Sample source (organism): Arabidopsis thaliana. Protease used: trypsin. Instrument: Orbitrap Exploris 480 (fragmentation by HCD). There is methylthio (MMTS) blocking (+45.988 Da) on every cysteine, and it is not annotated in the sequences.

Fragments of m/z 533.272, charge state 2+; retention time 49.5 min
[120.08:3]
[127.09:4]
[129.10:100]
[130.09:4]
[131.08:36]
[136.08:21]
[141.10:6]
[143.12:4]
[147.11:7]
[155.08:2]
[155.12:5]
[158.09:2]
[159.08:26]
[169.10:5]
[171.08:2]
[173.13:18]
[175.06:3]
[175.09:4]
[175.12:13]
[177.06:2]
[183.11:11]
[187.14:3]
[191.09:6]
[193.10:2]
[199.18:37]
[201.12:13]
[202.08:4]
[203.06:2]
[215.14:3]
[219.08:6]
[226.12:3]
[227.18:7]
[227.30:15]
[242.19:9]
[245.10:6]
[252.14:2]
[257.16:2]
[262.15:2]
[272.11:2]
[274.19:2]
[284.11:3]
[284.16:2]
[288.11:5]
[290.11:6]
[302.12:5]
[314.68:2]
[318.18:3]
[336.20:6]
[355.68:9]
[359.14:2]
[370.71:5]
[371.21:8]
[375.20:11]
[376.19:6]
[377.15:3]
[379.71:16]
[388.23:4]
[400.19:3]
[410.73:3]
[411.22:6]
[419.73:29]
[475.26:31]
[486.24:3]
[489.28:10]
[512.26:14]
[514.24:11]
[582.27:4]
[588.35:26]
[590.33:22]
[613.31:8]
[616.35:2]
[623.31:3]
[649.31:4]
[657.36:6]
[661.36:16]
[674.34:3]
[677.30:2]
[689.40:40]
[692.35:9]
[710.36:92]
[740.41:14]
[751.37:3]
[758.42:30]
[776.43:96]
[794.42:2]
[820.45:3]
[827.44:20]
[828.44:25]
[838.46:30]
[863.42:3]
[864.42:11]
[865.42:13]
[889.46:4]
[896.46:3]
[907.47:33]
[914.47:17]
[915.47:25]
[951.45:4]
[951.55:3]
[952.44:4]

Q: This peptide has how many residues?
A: Number of residues: 10.

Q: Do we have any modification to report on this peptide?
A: No modifications to list.

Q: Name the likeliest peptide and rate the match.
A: SAMSTLSNVR (confidence 99%)

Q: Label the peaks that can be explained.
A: 131.08 [a2]; 158.09 [y1-NH3]; 159.08 [b2]; 175.12 [y1]; 257.16 [y2-NH3]; 272.11 [b3-H2O]; 274.19 [y2]; 290.11 [b3]; 336.20 [y6-H2O++]; 359.14 [b4-H2O]; 371.21 [y3-NH3]; 377.15 [b4]; 379.71 [y7-H2O++]; 388.23 [y3]; 475.26 [y4]; 588.35 [y5]; 689.40 [y6]; 758.42 [y7-H2O]; 776.43 [y7]; 889.46 [y8-H2O]; 907.47 [y8]

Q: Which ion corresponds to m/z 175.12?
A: m/z 175.12 represents y1, namely the last residue (R), charge 1+.

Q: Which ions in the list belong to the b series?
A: b2, b3 and b4.

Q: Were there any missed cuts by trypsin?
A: No, none.

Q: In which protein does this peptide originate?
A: Sorting nexin 2A (SNX2A, Q8L5Z7), residues 52 to 61.